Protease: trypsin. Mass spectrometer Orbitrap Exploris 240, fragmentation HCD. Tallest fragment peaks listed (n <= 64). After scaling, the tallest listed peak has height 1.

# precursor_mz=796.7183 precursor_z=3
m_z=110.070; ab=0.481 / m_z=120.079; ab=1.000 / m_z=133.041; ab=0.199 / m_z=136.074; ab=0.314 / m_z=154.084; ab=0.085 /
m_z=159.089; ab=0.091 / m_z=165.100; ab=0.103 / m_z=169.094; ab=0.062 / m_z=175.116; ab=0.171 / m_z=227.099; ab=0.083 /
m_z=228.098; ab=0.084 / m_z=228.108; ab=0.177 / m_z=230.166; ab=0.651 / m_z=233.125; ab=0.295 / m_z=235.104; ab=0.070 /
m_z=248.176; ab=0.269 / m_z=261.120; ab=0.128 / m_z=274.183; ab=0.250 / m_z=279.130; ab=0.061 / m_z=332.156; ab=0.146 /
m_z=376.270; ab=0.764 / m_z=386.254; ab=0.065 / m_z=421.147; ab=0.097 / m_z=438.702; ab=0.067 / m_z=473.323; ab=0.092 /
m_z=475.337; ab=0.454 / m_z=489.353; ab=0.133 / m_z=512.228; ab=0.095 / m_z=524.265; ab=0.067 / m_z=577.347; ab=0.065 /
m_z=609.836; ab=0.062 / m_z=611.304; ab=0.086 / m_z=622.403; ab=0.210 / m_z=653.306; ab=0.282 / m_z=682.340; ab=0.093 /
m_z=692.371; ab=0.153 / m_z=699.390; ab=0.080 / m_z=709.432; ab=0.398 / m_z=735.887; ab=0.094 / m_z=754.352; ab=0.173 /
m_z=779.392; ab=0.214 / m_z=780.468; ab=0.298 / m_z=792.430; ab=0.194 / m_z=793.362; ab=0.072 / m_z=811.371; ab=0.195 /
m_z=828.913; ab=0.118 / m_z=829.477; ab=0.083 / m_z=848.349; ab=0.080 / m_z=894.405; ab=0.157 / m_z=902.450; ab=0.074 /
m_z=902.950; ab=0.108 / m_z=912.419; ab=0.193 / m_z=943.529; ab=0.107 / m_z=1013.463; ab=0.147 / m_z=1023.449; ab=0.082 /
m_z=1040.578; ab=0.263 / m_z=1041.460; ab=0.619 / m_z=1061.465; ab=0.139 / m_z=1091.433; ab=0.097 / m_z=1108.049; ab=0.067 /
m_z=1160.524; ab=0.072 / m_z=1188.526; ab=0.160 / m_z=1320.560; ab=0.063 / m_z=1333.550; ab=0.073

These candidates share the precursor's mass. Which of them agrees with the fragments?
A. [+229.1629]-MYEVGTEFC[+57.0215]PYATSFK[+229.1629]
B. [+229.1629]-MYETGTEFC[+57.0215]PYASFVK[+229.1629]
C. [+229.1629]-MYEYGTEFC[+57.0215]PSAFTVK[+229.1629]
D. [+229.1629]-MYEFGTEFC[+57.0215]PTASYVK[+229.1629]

B ([+229.1629]-MYETGTEFC[+57.0215]PYASFVK[+229.1629]). Matched b and y fragment ions: 3 for A, 14 for B, 4 for C and 4 for D.

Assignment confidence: high, 99%
Explained peaks:
- 120.079: imm(F)
- 376.270: y1+
- 230.166: tag ion
- 1041.460: b7+
- 475.337: y2+
- 709.432: y4+
- 136.074: imm(Y)
- 780.468: y5+
- 233.125: int(PY-CO)
- 653.306: b3+
- 1040.578: y7+
- 622.403: y3+
- 133.041: imm(C(cam))
- 811.371: b5+
- 912.419: b6+
- 754.352: b4+
- 1188.526: b8+
- 894.405: b6-H2O+
- 1013.463: a7+
- 332.156: int(PYA)
- 261.120: int(PY)
- 943.529: y6+
- 421.147: int(C[+57.0215]PY)
- 1023.449: b7-H2O+
- 793.362: b5-H2O+
- 1160.524: a8+
- 235.104: int(YA)
- 524.265: b2+